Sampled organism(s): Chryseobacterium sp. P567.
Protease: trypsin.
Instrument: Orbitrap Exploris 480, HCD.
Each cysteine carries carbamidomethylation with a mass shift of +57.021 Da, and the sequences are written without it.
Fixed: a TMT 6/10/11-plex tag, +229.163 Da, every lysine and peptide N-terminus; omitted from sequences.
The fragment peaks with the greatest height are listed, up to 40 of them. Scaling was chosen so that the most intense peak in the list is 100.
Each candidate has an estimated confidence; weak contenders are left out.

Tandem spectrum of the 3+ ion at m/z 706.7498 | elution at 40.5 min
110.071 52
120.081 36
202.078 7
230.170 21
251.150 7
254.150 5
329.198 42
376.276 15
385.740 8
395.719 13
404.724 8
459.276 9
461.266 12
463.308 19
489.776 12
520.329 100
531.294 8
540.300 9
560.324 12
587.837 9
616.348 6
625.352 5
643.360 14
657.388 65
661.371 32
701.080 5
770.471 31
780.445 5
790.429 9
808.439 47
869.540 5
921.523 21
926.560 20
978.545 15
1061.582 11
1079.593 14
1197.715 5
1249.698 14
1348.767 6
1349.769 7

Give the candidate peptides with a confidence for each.
SAATTFLGTLGVLHGSK
Reliability: almost certain, 99%
Lower-ranked matches: -

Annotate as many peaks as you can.
Imm-H: 110.071
Imm-F: 120.081
cleaved tag: 230.170
int(LH): 251.150
y4^2+: 329.198
y1: 376.276
y5^2+: 385.740
b3: 459.276
y2: 463.308
y3: 520.329
b4: 560.324
b5-18: 643.360
y4: 657.388
b5: 661.371
p-17^3+: 701.080
y5: 770.471
a6: 780.445
b6-18: 790.429
b6: 808.439
y6: 869.540
b7: 921.523
y7: 926.560
b8: 978.545
b9-18: 1061.582
b9: 1079.593
y10: 1197.715
b11: 1249.698
b12: 1348.767
b12 M+1: 1349.769

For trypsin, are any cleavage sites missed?
No missed cleavages.

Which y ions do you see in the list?
y1, y2, y3, y4, y5, y6, y7 and y10.